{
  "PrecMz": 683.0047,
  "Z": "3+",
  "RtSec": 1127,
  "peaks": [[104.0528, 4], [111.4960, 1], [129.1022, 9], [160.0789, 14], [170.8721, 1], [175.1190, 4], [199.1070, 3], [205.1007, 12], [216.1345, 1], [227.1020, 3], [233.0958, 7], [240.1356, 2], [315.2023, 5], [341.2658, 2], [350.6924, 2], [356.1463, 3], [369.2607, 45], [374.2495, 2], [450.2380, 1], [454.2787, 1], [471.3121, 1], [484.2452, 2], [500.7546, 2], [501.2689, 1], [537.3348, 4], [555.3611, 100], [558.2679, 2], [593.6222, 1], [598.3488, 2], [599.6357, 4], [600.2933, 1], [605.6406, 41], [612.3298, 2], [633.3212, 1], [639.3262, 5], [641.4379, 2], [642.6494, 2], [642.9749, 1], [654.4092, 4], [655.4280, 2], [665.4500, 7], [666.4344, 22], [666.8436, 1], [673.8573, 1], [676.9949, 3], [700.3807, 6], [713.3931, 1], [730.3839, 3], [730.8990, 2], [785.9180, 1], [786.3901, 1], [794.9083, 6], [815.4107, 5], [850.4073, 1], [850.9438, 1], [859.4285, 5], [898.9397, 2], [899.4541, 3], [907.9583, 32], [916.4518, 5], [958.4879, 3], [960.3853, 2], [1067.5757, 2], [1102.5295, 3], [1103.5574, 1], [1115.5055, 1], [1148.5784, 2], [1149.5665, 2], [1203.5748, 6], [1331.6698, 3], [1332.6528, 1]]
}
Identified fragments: 104.0528 = imm. M | 175.1190 = y1+ | 205.1007 = a2+ | 233.0958 = b2+ | 350.6924 = y5++ | 356.1463 = int PEE | 374.2495 = y3+ | 605.6406 = y14+++ | 639.3262 = y15+++ | 676.9949 = precursor-H2O+++ | 700.3807 = y5+ | 730.3839 = y11++ | 786.3901 = y12-NH3++ | 794.9083 = y12++ | 815.4107 = y6+ | 859.4285 = y13++ | 898.9397 = y14-H2O++ | 899.4541 = y14-NH3++ | 907.9583 = y14++ | 916.4518 = y7+ | 958.4879 = y15++ | 1102.5295 = y8+ | 1203.5748 = y9+ | 1331.6698 = y10+
Call: MTPEEKKTWTDYYAKR (confidence 99%)
Modified residues: none | Molecular formula: C92H139N23O28S | Mass error: +2.1 ppm | Intensity explained: 38% | Bonds covered: 13 of 15 | Species: Akkermansia muciniphila | Neutral mass: 2045.992 Da | Residues the ladder does not order: A14-K15

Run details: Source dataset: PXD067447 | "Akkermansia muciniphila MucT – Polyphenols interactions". The sample was taken from Akkermansia muciniphila ATCC BAA-835. Sample details: strain: MucT (ATCC BAA-835); material: cells; medium: basal medium; treatment: vehicle control; time: 21 h. The digestion used trypsin. Instrument and fragmentation method: Orbitrap Exploris 480, HCD.